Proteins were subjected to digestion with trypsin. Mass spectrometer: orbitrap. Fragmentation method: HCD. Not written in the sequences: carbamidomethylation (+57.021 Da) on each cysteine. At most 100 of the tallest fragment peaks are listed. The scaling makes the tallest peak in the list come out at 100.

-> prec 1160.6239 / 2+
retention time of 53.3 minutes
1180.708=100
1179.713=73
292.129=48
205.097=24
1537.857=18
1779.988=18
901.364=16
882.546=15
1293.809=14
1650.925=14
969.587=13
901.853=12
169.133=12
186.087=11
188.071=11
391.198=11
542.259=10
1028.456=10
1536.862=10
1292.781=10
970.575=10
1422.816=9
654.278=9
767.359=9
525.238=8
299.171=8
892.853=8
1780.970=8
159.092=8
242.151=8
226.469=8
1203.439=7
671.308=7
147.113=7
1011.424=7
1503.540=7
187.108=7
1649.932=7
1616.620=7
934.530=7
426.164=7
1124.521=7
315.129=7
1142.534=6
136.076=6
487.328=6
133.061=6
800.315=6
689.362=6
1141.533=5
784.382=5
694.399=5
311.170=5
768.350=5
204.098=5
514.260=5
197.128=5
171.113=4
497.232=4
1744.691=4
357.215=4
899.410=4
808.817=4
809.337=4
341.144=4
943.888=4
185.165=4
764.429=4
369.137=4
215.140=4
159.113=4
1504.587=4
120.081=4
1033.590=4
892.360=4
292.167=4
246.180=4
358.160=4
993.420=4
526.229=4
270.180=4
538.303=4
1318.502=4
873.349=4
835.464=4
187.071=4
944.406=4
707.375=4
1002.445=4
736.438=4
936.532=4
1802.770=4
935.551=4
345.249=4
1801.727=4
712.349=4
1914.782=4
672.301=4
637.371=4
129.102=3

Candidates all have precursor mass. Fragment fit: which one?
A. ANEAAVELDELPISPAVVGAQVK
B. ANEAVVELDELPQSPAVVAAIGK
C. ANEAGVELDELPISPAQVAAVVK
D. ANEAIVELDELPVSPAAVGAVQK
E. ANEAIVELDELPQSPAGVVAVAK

Option C.

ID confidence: 98%
Peak labels: 147.113: y1 | 246.180: y2 | 345.249: y3 | 487.328: y5 | 882.546: y9 | 969.587: y10 | 1179.713: y12 | 1292.781: y13 | 1536.862: y15 | 1649.932: y16 | 186.087: b2 | 315.129: b3 | 542.259: b6 | 671.308: b7 | 784.382: b8 | 899.410: b9 | 1028.456: b10 | 1141.533: b11 | 129.102: y1-H2O | 369.137: b4-NH3 | 426.164: b5-NH3 | 525.238: b6-NH3 | 654.278: b7-NH3 | 767.359: b8-NH3 | 1011.424: b10-NH3 | 1124.521: b11-NH3 | 514.260: a6 | 242.151: internal VAA | 270.180: internal AVV | 299.171: internal AQV | 358.160: internal ELD | 1142.534: b11 isotope | 1180.708: y12 isotope